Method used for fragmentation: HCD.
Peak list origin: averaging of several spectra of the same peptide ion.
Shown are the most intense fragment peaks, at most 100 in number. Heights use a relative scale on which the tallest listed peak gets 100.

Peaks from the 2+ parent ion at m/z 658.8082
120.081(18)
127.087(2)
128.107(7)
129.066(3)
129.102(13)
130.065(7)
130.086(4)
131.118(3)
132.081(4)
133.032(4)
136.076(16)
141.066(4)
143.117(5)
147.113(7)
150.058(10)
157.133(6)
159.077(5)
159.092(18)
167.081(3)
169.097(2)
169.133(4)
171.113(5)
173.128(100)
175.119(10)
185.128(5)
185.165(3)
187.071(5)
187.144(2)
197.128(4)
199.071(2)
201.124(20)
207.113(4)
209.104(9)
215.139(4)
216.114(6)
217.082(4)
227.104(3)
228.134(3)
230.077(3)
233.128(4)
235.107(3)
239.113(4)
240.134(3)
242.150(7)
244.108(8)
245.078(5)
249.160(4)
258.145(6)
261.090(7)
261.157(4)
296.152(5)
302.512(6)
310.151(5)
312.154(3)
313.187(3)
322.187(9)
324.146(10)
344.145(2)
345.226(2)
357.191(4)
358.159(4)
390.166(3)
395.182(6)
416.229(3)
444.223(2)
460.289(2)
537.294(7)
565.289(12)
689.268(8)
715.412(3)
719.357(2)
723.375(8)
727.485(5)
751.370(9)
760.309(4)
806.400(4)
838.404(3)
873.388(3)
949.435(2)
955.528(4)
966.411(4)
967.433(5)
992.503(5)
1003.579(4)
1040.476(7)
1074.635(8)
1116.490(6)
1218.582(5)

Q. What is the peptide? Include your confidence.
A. TVGWIAHWSEM
Posterior probability: 99%
Lower-ranked matches: none close

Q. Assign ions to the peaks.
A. 150.06 is y1, 159.09 is Imm-W, 173.13 is a2, 201.12 is b2, 240.13 is b3-H2O, 258.15 is b3, 261.09 is y2-H2O, 322.19 is internal IAH, 357.19 is internal GWI, 395.18 is internal AHW, 416.23 is a4, 444.22 is b4, 689.27 is y5, 760.31 is y6, 873.39 is y7, 1116.49 is y9